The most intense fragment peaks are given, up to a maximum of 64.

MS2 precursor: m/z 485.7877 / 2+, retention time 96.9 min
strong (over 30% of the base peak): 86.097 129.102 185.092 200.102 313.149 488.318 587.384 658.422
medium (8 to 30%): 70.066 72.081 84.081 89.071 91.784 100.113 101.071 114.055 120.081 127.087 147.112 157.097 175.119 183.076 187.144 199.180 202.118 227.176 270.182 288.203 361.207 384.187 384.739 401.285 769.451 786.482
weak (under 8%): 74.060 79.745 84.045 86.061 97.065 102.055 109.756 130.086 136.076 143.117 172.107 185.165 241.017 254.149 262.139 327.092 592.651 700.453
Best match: (ac)-AAQAVSLLR
Conf.: 0.99
PTMs: acetylation on the N-terminus
Explained intensity: 67%
Backbone bonds with an ion: 8 of 8
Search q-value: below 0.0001
Source protein: 26S proteasome non-ATPase regulatory subunit 5 (Psmd5, Q8BJY1)
Position in protein: 2-10
Organism: Mus musculus
Assigned peaks: 175.12 (y1 +R), 288.20 (y2 +L), 401.29 (y3 +L), 488.32 (y4 +S), 587.38 (y5 +V), 658.42 (y6 +A), 786.48 (y7 +Q), 114.06 (b1 +(ac)-A), 185.09 (b2 +A), 313.15 (b3 +Q), 384.19 (b4 +A), 769.45 (y7-NH3), 384.74 (y7-H2O 2+), 86.06 (a1), 157.10 (a2), 172.11 (int(AQ-CO)), 199.18 (int(LL-CO)), 200.10 (int(AQ)), 227.18 (int(LL)), 72.08 (immonium V), 84.05 (immonium Q-NH3), 86.10 (immonium L/I), 101.07 (immonium Q)

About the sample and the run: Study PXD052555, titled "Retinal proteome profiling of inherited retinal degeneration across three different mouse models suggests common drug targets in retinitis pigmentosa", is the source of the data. The sample was obtained from Mus musculus. Recorded for this sample: material: retina; genotype: wild type; health: healthy; time: postnatal day 38; setting: dark rearing to postnatal day 28, then cyclic light rearing for 9 days; sex: female. The proteins underwent trypsin digestion. Which instrument and fragmentation? Q Exactive and HCD.